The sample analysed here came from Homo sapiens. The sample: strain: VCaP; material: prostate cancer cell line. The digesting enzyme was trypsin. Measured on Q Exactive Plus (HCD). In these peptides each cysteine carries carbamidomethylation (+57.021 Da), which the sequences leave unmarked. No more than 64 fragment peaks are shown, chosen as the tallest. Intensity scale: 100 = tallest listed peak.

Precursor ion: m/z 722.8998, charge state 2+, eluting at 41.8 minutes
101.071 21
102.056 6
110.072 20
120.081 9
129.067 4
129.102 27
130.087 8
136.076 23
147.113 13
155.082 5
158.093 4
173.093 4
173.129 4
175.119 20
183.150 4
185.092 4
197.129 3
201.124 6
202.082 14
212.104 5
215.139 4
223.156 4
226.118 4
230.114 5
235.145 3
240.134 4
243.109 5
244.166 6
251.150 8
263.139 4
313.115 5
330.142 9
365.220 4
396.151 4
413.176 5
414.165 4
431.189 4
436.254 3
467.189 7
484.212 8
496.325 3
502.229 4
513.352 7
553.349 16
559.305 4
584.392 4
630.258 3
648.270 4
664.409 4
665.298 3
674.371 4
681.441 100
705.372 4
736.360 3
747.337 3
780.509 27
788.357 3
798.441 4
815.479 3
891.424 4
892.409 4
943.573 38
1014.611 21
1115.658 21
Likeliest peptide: SNQTAYVPAPLRK
ID confidence: almost certain
PTMs: none
Theoretical neutral mass: 1443.7834 Da
Bond coverage: 9 of 12
Protein: LIM and calponin homology domains-containing protein 1 (LIMCH1, Q9UPQ0)
Taxon: Homo sapiens
Precursor neutral mass: 1443.785 Da
Residues the ladder does not order: S1-N2, P10-R12
Peak annotations: {"y1": 147.113, "y4": 513.352, "y5": 584.392, "y6": 681.441, "y7": 780.509, "y8": 943.573, "y9": 1014.611, "y10": 1115.658, "b2": 202.082, "b3": 330.142, "b4": 431.189, "b5": 502.229, "y1-H2O": 129.102, "y1-NH3": 130.087, "y4-NH3": 496.325, "y6-NH3": 664.409, "b3-NH3": 313.115, "b4-H2O": 413.176, "b4-NH3": 414.165, "b5-H2O": 484.212, "b7-NH3": 747.337, "internal TA-H2O": 155.082, "internal TA": 173.093, "internal VP": 197.129, "internal QT-H2O": 212.104, "internal QT": 230.114, "internal YV-CO": 235.145, "internal NQ": 243.109, "internal YV": 263.139, "internal VPAP": 365.220, "immonium Q": 101.071, "immonium Y": 136.076}